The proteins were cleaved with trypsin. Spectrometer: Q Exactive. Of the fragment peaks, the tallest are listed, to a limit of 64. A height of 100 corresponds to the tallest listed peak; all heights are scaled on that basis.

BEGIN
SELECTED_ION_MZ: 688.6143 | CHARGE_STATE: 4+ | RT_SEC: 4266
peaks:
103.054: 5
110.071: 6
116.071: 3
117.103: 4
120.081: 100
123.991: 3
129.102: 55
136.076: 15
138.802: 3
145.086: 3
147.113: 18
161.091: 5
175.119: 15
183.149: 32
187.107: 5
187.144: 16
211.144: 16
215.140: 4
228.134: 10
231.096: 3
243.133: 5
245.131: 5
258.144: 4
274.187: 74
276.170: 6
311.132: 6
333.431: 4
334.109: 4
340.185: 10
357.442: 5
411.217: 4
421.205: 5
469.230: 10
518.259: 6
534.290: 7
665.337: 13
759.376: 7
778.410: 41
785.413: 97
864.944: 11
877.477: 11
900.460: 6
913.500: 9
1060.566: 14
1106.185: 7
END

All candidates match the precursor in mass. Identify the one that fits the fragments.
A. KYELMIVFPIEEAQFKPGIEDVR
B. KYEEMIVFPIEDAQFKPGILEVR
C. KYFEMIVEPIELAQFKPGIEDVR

The answer is A, KYELMIVFPIEEAQFKPGIEDVR.

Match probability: 99%
Identified fragments: imm. F 120.08, imm. Y 136.08, y1 175.12, internal PI-CO 183.15, internal PI 211.14, internal EL-CO 215.14, internal EL 243.13, internal LM 245.13, y2 274.19, internal FK 276.17, internal PIE 340.19, b3 421.21, internal PIEE 469.23, y4 518.26, b4 534.29, b5 665.34, y13++ 759.38, b6 778.41, y7 785.41, b7 877.48, y8 913.50, y9 1060.57